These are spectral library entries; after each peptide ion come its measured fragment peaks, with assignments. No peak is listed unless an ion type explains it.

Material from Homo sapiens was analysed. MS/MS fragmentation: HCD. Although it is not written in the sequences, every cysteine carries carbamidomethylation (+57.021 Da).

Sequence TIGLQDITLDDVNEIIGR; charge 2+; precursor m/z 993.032
{143.117, 37} = IG-CO internal
{171.113, 48} = IG internal
{175.119, 41} = y1
{187.143, 326} = a2
{215.139, 123} = b2
{232.139, 296} = y2
{244.092, 80} = QD internal
{272.159, 336} = b3
{299.170, 103} = GLQ internal
{345.223, 104} = y3
{357.174, 57} = LQD internal
{414.197, 124} = GLQD internal
{458.308, 92} = y4
{587.343, 70} = y5
{610.315, 114} = b6-H2O
{628.330, 77} = b6
{701.391, 126} = y6
{800.455, 80} = y7
{915.477, 225} = y8
{1030.517, 634} = y9
{1143.621, 440} = y10
{1244.647, 999} = y11
{1357.720, 240} = y12
{1472.777, 358} = y13
{1600.791, 102} = y14
How sure: 0.99

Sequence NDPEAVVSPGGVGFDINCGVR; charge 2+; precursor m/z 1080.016
{133.043, 29} = immonium C(cam)
{171.113, 27} = AV internal
{175.119, 178} = y1
{185.093, 37} = SP internal
{199.108, 66} = PE-CO internal
{202.083, 29} = a2
{212.103, 39} = PGG internal
{213.088, 35} = DP internal
{227.103, 645} = PE internal
{230.077, 95} = b2
{298.140, 999} = PEA internal
{327.129, 66} = b3
{342.131, 47} = DPE internal
{397.208, 483} = PEAV internal
{413.168, 60} = DPEA internal
{439.144, 62} = b4-NH3
{456.171, 112} = b4
{474.217, 36} = y4-NH3
{509.197, 47} = b5-H2O
{510.187, 125} = b5-NH3
{527.209, 533} = b5
{583.310, 62} = PEAVVS internal
{598.288, 40} = a6
{605.286, 61} = y5
{609.249, 111} = b6-NH3
{626.276, 500} = b6
{674.331, 49} = y13^2
{718.368, 367} = y6
{725.349, 142} = b7
{812.383, 41} = b8
{1037.480, 208} = y9
{1193.577, 108} = y11
{1250.594, 115} = y12
{1347.653, 966} = y13
{1434.683, 695} = y14
{1533.754, 472} = y15
{1632.799, 115} = y16
How sure: 0.99

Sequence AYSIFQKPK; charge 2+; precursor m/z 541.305
{120.081, 163} = immonium F
{129.102, 183} = y1-H2O
{130.086, 13} = y1-NH3
{136.076, 856} = immonium Y
{147.113, 45} = y1
{173.128, 247} = SI-CO internal
{201.123, 117} = SI internal
{207.113, 999} = a2
{223.108, 34} = YS-CO internal
{226.154, 66} = y2-H2O
{233.091, 11} = YS-H2O internal
{233.165, 27} = IF-CO internal
{235.107, 342} = b2
{244.165, 222} = y2
{251.103, 49} = YS internal
{257.160, 79} = QK internal
{261.160, 27} = IF internal
{276.134, 403} = FQ internal
{304.129, 203} = b3-H2O
{322.139, 171} = b3
{324.197, 51} = y5^2
{348.191, 65} = SIF internal
{354.248, 28} = y3-H2O
{372.260, 179} = y3
{380.738, 25} = y6^2
{389.218, 113} = IFQ internal
{404.229, 82} = FQK internal
{415.247, 26} = y7-H2O^2
{417.209, 50} = b4-H2O
{424.255, 94} = y7^2
{476.250, 71} = SIFQ internal
{482.308, 35} = y4-H2O
{483.295, 40} = y4-NH3
{496.782, 11} = y8-H2O^2
{500.318, 123} = y4
{505.786, 61} = y8^2
{647.386, 582} = y5
{760.471, 196} = y6
{830.480, 32} = y7-NH3
{847.502, 575} = y7
How sure: 0.99